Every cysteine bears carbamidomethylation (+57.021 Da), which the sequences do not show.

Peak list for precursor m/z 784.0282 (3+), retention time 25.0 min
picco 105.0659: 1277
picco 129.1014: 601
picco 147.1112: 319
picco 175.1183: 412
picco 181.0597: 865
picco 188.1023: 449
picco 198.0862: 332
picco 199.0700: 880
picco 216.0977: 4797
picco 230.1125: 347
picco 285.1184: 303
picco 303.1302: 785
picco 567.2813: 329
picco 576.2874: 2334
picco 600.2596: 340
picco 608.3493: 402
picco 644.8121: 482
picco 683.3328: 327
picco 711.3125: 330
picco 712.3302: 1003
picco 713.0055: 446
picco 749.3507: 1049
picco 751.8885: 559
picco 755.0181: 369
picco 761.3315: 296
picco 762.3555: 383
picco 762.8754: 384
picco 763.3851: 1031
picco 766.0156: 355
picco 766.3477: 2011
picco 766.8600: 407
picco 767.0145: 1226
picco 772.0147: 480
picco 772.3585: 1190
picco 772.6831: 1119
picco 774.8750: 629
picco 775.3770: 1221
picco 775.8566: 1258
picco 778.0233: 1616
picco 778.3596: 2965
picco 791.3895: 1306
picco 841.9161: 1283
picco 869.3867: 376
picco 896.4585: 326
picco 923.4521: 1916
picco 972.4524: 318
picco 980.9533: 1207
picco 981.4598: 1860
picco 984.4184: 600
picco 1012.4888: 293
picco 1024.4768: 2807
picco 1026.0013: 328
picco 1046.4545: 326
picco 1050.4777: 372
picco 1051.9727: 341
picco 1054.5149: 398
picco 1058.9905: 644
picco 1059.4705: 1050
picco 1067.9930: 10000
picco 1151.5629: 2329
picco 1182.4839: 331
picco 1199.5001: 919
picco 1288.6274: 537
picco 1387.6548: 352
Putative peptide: SQSSDYTGHVHPGTYTNTLER - 99%
Modified residues: none; Calculated monoisotopic mass: 2349.0622 Da; Mass error: +0.3 ppm; Explained intensity: 68%; Backbone bonds with an ion: 13 of 20; Neutral mass: 2349.063 Da; Order not fixed by the main ion series: H9-V10, G13-T14, Y15-E20
Annotation:
  175.1183 y1
  896.4585 y7
  1054.5149 y9
  1151.5629 y10
  576.2874 y10(2+)
  1288.6274 y11
  644.8121 y11(2+)
  762.8754 y13(2+)
  791.3895 y14(2+)
  841.9161 y15(2+)
  923.4521 y16(2+)
  980.9533 y17(2+)
  1024.4768 y18(2+)
  1067.9930 y19(2+)
  712.3302 y19(3+)
  755.0181 y20(3+)
  216.0977 b2
  303.1302 b3
  1199.5001 b11
  600.2596 b11(2+)
  567.2813 y10-H2O(2+)
  972.4524 y17-NH3(2+)
  1058.9905 y19-H2O(2+)
  1059.4705 y19-NH3(2+)
  198.0862 b2-H2O
  199.0700 b2-NH3
  285.1184 b3-H2O
  1182.4839 b11-NH3
  188.1023 a2
  778.0233 precursor-H2O(3+)
  778.3596 precursor-NH3(3+)
  981.4598 y17(2+) isotope

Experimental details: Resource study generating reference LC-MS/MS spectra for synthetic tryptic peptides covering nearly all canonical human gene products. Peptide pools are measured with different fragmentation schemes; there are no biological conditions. The sample: run type: standard. Precursor fragmentation: HCD. Sample: chemically synthesised peptides.